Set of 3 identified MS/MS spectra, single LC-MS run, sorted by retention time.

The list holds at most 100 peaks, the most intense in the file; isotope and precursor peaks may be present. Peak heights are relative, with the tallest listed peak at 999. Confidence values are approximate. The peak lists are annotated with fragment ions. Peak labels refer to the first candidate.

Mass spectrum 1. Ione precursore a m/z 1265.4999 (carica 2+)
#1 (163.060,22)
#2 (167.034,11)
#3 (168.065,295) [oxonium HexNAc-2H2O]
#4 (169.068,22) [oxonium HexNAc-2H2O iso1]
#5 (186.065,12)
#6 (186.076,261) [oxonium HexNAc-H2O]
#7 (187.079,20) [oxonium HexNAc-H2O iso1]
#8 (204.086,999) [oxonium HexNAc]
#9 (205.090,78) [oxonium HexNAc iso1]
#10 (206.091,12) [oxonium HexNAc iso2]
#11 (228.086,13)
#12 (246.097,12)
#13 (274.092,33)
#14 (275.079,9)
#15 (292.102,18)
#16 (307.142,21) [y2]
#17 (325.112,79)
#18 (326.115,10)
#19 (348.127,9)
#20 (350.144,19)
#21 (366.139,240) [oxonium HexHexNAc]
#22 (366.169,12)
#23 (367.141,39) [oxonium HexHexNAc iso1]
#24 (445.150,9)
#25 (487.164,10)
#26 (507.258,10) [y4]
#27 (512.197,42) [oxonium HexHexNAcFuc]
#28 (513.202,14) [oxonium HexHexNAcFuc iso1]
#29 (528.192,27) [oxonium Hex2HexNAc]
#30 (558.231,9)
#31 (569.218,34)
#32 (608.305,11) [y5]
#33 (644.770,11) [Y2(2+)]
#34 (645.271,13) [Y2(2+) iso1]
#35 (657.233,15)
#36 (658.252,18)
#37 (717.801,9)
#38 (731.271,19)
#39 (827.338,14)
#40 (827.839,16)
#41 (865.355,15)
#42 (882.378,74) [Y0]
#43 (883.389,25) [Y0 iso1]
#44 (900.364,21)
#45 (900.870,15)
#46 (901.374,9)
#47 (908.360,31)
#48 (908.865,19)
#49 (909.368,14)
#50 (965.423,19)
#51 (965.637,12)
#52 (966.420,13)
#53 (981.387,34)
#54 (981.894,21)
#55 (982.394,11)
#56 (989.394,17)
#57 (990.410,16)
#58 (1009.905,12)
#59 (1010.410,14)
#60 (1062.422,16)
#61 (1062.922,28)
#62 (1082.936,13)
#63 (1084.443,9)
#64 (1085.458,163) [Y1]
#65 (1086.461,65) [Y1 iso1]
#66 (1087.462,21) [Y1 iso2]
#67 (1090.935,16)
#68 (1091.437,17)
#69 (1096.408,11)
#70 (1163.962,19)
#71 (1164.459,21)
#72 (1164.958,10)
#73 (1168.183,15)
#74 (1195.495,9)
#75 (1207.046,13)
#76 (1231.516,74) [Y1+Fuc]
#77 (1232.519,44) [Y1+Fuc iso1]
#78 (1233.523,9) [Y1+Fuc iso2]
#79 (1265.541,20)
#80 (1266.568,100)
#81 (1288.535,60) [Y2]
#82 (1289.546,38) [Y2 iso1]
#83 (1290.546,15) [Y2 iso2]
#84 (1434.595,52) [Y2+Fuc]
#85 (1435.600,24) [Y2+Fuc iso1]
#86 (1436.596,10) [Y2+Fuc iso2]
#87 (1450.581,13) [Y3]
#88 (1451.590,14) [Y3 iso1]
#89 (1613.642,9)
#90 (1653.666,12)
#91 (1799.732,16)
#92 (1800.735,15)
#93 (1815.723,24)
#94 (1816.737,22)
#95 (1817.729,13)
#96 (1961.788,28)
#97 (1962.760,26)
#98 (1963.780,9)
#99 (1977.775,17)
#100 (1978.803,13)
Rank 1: C(+57.02)NTSLC(+57.02)K plus an N-glycan near 1648 Da; its composition is open
Estimated confidence: high
Close rivals: none close

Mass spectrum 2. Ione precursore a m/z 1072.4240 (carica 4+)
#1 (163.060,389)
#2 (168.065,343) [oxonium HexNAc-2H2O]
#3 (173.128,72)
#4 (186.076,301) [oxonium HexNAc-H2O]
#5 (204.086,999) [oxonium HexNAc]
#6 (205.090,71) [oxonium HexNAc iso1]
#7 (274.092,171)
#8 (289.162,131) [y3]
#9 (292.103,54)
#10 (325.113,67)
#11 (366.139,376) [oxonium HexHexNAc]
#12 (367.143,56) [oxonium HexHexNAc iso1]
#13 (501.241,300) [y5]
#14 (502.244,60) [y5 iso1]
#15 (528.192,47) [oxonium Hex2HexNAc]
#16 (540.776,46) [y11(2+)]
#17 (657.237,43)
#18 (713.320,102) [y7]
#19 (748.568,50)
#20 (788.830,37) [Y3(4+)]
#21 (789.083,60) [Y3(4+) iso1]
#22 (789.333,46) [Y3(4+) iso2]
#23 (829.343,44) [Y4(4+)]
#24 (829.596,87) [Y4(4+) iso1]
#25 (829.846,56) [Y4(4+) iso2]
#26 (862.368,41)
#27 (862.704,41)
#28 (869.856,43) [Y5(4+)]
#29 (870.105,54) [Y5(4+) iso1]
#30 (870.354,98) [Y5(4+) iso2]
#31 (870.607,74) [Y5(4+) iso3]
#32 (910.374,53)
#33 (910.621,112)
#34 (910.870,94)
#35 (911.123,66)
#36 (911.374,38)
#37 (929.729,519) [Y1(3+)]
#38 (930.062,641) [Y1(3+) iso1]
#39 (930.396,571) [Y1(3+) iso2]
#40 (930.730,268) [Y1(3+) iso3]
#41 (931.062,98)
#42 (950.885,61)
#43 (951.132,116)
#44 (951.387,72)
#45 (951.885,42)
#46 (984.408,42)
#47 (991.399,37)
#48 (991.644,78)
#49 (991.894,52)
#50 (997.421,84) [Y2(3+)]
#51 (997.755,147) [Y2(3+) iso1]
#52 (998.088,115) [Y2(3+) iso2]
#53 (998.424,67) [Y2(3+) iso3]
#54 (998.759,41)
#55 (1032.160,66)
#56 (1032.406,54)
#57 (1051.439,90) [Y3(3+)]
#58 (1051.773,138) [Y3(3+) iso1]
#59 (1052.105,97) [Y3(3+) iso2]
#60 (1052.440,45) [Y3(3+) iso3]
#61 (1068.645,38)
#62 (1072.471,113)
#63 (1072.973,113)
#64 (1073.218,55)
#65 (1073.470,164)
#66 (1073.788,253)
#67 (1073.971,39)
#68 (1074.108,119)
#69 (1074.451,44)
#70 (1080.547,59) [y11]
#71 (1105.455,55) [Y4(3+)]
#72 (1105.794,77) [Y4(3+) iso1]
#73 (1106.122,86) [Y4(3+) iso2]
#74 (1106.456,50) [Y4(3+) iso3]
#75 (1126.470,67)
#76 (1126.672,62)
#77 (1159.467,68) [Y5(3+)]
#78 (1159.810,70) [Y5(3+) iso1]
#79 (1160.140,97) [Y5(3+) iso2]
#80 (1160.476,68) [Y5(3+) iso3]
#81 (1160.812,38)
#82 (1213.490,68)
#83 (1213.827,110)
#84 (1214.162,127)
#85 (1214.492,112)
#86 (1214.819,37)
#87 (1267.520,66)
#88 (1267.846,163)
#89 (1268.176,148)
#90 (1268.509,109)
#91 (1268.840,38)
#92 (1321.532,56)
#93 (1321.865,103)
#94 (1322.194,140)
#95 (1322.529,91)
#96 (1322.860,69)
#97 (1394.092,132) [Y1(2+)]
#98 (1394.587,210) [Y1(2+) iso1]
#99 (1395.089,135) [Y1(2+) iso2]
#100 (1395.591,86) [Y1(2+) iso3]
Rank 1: DSEAFC(+57.02)HANC(+57.02)SGPAPAAKPDPDGGR plus an N-glycan near 1703 Da; its composition is open
Estimated confidence: high
Close rivals: none close

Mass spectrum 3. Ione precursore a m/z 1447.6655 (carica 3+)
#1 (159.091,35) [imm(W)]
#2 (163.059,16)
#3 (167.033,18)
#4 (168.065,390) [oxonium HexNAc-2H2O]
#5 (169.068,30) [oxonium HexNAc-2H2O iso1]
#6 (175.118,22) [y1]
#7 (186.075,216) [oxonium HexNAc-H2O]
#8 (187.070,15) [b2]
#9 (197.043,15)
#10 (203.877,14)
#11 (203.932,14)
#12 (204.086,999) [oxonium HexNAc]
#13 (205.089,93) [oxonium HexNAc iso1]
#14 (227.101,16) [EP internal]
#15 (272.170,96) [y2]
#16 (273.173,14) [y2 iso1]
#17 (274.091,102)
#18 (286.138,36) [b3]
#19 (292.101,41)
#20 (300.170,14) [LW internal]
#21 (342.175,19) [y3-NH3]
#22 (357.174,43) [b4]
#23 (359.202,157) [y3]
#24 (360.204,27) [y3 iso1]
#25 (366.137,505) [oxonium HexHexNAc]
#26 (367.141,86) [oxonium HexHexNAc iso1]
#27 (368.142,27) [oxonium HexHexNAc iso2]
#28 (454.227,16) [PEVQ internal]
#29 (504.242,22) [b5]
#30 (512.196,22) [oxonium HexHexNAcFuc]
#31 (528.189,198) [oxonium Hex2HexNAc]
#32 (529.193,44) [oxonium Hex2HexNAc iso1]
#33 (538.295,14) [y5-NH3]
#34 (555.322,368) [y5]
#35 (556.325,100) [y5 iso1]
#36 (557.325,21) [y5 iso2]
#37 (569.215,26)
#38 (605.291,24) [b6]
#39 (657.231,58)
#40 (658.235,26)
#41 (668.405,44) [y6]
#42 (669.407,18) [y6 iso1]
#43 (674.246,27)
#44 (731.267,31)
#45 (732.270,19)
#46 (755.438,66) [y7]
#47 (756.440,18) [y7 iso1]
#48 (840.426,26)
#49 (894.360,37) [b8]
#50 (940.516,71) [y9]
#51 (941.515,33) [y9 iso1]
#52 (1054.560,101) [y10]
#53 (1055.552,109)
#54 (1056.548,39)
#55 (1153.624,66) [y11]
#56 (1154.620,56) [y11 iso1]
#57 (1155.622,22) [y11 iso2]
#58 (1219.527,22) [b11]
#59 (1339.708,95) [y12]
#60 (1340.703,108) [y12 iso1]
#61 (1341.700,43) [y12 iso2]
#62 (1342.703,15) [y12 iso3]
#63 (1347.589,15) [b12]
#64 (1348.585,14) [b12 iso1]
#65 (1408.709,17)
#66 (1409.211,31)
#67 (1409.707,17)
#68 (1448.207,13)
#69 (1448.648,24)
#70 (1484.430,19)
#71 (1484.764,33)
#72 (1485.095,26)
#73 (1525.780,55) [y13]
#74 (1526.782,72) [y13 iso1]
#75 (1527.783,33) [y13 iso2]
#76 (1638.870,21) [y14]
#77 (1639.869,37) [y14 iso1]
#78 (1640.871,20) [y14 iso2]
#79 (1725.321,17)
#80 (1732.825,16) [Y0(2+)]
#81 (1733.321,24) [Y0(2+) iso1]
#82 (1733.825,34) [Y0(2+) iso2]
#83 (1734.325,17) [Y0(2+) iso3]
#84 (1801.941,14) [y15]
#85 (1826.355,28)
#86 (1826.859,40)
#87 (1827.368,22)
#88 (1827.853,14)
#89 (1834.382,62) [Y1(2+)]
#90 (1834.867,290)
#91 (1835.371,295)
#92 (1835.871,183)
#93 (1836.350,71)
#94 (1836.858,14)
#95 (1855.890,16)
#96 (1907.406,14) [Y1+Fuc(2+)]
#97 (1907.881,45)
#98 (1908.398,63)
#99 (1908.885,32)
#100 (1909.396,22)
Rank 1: DAVAFTC(+57.02)EPEVQNTTYLWWVNGQSLPVSPR carrying about 876 Da of N-glycan of unsettled composition
Estimated confidence: high
Close rivals: none close

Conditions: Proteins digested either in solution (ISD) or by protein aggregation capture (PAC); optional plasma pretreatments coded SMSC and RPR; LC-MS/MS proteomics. The proteins underwent trypsin digestion. Peptides were fragmented with HCD.